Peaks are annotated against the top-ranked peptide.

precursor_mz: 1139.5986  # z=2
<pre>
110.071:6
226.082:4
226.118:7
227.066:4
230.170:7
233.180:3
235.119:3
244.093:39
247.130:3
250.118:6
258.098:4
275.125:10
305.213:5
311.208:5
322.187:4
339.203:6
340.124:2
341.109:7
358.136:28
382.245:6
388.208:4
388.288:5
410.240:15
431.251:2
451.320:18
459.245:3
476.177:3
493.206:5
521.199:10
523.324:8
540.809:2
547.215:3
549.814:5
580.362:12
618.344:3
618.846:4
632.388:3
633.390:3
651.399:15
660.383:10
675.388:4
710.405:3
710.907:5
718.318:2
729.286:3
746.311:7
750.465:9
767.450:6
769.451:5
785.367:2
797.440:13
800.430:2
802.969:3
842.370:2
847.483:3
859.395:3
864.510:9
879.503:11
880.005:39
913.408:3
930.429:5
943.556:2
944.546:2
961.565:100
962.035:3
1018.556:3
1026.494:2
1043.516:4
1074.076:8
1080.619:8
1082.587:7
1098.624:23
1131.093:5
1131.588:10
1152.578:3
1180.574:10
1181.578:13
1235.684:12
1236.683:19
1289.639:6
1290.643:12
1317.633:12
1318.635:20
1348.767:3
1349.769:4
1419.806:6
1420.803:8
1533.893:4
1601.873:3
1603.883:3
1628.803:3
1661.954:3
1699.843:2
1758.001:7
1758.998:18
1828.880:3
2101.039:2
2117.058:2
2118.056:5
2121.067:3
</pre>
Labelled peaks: 110.07 is imm. H | 226.08 is b2-H2O | 226.12 is int. PGA | 227.07 is b2-NH3 | 235.12 is int. HP | 244.09 is b2 | 247.13 is int. HH-CO | 275.13 is int. HH | 305.21 is tag ion | 322.19 is int. AIH | 339.20 is int. PGAI | 340.12 is b3-H2O | 341.11 is b3-NH3 | 358.14 is b3 | 388.21 is int. IHH | 410.24 is int. PGAIA | 451.32 is y1 | 459.25 is int. AIHH | 493.21 is a4 | 521.20 is b4 | 523.32 is int. PGAIAI | 580.36 is y2 | 633.39 is y3-H2O | 651.40 is y3 | 710.41 is y10^2 | 710.91 is y10^2 13C | 718.32 is a7 | 729.29 is b7-NH3 | 746.31 is b7 | 750.47 is y4 | 842.37 is b8-NH3 | 847.48 is y5-NH3 | 859.40 is b8 | 864.51 is y5 | 879.50 is y14^2 | 913.41 is b9-NH3 | 930.43 is b9 | 943.56 is y6-H2O | 944.55 is y6-NH3 | 961.57 is y6 | 1026.49 is b10-NH3 | 1043.52 is b10 | 1080.62 is y7-H2O | 1098.62 is y7 | 1131.09 is parent-NH3^2 | 1131.59 is parent-NH3^2 13C | 1152.58 is a11 | 1180.57 is b11 | 1181.58 is b11 13C | 1235.68 is y8 | 1236.68 is y8 13C | 1289.64 is a12 | 1317.63 is b12 | 1318.64 is b12 13C | 1348.77 is y9 | 1349.77 is y9 13C | 1419.81 is y10 | 1420.80 is y10 13C | 1758.00 is y14
Proposed peptide: DQNYPGAIAIHHPNVAEK[TMTpro] [near certain]
Elemental formula: C95[13C]7H157N27[15N]2O30 | Calculated monoisotopic mass: 2277.1827 Da | Precursor error: -0.0 ppm | Intensity explained: 71% | Backbone bonds with an ion: 14 of 17 | From protein: Protease 1 (P15636) | Location: 343-360 | Species: Achromobacter lyticus | Precursor neutral mass: 2277.183 Da | Residues the ladder does not order: D1-Q2, P5-A7

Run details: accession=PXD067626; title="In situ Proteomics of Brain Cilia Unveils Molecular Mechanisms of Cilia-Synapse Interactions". The sample was taken from Mus musculus. Sample details: extract: streptavidin-enriched biotinylated proteins; fraction: fraction 4. The peptides come from proteins digested with trypsin. Fragmentation: HCD.